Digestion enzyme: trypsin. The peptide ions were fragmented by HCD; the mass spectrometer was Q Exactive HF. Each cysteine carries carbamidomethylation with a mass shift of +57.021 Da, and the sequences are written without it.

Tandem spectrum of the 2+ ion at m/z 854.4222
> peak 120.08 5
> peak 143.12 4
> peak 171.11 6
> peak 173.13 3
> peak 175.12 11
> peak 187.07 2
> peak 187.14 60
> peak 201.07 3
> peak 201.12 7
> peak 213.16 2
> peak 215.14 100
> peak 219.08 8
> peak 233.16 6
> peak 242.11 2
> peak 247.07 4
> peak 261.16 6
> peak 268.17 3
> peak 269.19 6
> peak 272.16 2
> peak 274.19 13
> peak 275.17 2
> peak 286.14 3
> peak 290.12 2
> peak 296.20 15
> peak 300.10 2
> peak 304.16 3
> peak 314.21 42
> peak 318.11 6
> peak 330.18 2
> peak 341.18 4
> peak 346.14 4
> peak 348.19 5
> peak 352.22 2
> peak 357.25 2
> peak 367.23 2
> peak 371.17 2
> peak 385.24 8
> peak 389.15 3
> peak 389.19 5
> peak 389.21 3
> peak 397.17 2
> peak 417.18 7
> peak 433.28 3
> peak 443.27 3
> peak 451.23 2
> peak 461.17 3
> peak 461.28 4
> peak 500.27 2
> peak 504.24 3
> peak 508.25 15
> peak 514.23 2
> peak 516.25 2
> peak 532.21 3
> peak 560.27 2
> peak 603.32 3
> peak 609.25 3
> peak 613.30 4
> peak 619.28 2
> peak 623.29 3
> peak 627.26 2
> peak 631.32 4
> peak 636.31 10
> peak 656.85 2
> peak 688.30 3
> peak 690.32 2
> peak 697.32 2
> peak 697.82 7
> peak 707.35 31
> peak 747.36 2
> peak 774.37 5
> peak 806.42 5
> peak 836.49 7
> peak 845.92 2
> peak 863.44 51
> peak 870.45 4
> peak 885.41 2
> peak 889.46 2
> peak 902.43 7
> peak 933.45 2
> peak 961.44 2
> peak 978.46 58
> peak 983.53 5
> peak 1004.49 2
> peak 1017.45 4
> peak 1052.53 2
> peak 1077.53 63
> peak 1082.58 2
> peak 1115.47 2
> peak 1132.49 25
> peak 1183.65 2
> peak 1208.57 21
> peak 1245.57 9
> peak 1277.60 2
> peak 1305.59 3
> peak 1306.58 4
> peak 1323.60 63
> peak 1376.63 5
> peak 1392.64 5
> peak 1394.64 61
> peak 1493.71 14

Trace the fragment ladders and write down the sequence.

A neutral mass of 1706.830 Da follows from the precursor at m/z 854.4222 with charge 2+.

y fragments, read from the C-terminus, starting with one water and one proton (19.018):
y1 175.12: +156.10 = R
y2 304.16: +129.04 = E
y3 451.23: +147.07 = F
y4 508.25: +57.02 = G
y5 636.31: +128.06 = Q
y6 707.35: +71.04 = A
y7 806.42: +99.07 = V
y8 863.44: +57.02 = G
y9 978.46: +115.02 = D
y10 1077.53: +99.07 = V
y11 1208.57: +131.04 = M
y12 1323.60: +115.03 = maybe D
y13 1394.64: +71.04 = A
y14 1493.71: +99.07 = V
Beyond the last y ion, up to the whole peptide (MH+): 214.13 = a mass that would fit L/I + T

We read the b series from the N-terminus, starting from a proton (1.007):
b2 215.14: +214.13 = a mass that would fit L/I + T
b3 314.21: +99.07 = V
b4 385.24: +71.03 = A
b5 500.27: +115.03 = maybe D
b6 631.32: +131.05 = M
b? 902.43: +271.11 = a mass that would fit D + R

Sequence with mass gaps: [214.13]VA[115.03]MVDGVAQGFER.

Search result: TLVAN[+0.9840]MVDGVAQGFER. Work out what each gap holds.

214.13 Da is TL, whose residues add up to 214.132.
115.03 Da is N[+0.9840], whose residues add up to 115.027.
Calculated mass 1706.830 Da; observed 1706.830 Da.

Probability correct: 99%
Assigned peaks: imm(F) 120.08, VA-CO internal 143.12, VA internal 171.11, y1 175.12, AN[+0.9840] internal 187.07, a2 187.14, LV internal 213.16, b2 215.14, N[+0.9840]M-CO internal 219.08, N[+0.9840]M internal 247.07, VAN[+0.9840] internal 286.14, b3-H2O 296.20, y2 304.16, b3 314.21, AN[+0.9840]M internal 318.11, N[+0.9840]MV internal 346.14, a4 357.25, b4-H2O 367.23, b4 385.24, VAN[+0.9840]M internal 417.18, y3 451.23, N[+0.9840]MVD internal 461.17, b5 500.27, y4 508.25, a6 603.32, b6-H2O 613.30, y5-NH3 619.28, b6 631.32, y5 636.31, y6-NH3 690.32, y13(2+) 697.82, y6 707.35, y14(2+) 747.36, y7 806.42, y8 863.44, b9 902.43, y9-NH3 961.44, y9 978.46, y10 1077.53, y11 1208.57, y12-H2O 1305.59, y12-NH3 1306.58, y12 1323.60, y13-H2O 1376.63, y13 1394.64, y14 1493.71